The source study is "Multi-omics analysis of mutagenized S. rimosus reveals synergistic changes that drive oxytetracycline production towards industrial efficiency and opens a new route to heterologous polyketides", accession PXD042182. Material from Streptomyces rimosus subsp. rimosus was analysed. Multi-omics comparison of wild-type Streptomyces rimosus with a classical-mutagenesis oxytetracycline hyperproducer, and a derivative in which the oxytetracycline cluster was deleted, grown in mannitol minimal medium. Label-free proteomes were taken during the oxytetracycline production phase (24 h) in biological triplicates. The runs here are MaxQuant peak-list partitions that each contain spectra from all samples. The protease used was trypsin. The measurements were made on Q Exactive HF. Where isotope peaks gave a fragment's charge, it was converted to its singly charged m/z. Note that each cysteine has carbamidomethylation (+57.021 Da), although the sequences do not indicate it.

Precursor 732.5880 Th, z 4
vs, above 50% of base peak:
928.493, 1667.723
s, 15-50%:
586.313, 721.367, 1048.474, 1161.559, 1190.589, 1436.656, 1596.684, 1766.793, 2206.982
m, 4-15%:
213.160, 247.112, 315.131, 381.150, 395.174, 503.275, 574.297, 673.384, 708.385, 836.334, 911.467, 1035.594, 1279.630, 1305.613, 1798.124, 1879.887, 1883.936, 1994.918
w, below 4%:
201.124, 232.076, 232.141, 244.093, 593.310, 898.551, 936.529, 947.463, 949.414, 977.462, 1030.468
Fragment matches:
  1667.723 y12
  928.493 y6
  1596.684 y11
  1048.474 b9
  1766.793 y13
  2206.982 y17
  1190.589 y8
  1436.656 y10
  1161.559 b10
  586.313 y4
  721.367 b6
  1305.613 y9
  213.160 b2
  1879.887 y14
  1994.918 y15
  911.467 y6-NH3
  381.150 int. QDH
  232.076 int. AC
  244.093 int. QD
  593.310 b5
  1030.468 b9-H2O
Top hit: LVQDHQPDDLVACMDFDWRPQWR 99%
PTMs: only the fixed ones
Calculated monoisotopic mass: 2926.3279 Da
Intensity explained: 83%
Bond coverage: 13 of 22
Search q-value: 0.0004
Protein match: 5'-3' exonuclease (ypcP, A0ABY3ZAI6)
Location: 41-63